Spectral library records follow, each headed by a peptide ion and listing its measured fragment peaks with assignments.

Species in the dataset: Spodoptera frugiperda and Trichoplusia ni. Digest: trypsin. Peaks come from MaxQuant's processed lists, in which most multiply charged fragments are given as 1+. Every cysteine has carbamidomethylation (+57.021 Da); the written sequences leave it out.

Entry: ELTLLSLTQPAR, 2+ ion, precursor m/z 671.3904
[120.081,4]
[129.102,1]
[130.086,1]
[130.158,1]
[139.173,1]
[147.113,3]
[148.613,1]
[175.119,9] = y1
[178.212,11]
[183.149,3]
[187.144,7]
[197.128,3]
[211.145,3]
[215.139,25] = a2
[225.124,3] = b2-H2O
[243.134,13] = b2
[279.118,2]
[305.533,2]
[308.161,6]
[310.212,2]
[326.172,24] = b3-H2O
[343.210,11] = y3
[344.177,14]
[361.030,3]
[375.198,3]
[393.253,6]
[421.247,3]
[439.257,12] = b4-H2O
[457.266,4] = b4
[471.271,3] = y4
[508.280,3]
[572.317,25] = y5
[685.400,17] = y6
[772.434,100] = y7
[885.515,68] = y8
[998.599,31] = y9
[1099.648,27] = y10
Confidence in the match: very strong

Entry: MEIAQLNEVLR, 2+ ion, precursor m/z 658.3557
[120.081,3]
[136.076,11]
[143.360,1]
[153.107,1]
[175.119,8] = y1
[178.211,4]
[185.129,2] = int. IA
[188.074,6]
[197.106,1]
[200.103,3] = int. AQ
[207.810,1]
[215.138,2]
[233.095,26] = a2
[237.081,2]
[249.160,13]
[261.091,73] = b2
[261.122,2]
[262.584,2]
[277.156,7]
[288.203,6] = y2
[308.294,2]
[313.188,3] = int. IAQ
[374.174,18] = b3
[387.273,3] = y3
[424.229,2]
[427.252,3] = y7-H2O²⁺
[445.212,2] = b4
[516.316,3] = y4
[630.358,28] = y5
[716.362,4]
[743.444,41] = y6
[780.356,8]
[829.446,2]
[853.491,2] = y7-H2O
[854.478,10] = y7-NH3
[871.503,52] = y7
[893.441,6]
[925.499,5]
[942.538,100] = y8
[950.505,2]
[976.513,11]
[1038.585,3]
[1040.506,13]
[1055.622,43] = y9
[1167.621,2]
[1184.654,6] = y10
Confidence in the match: very strong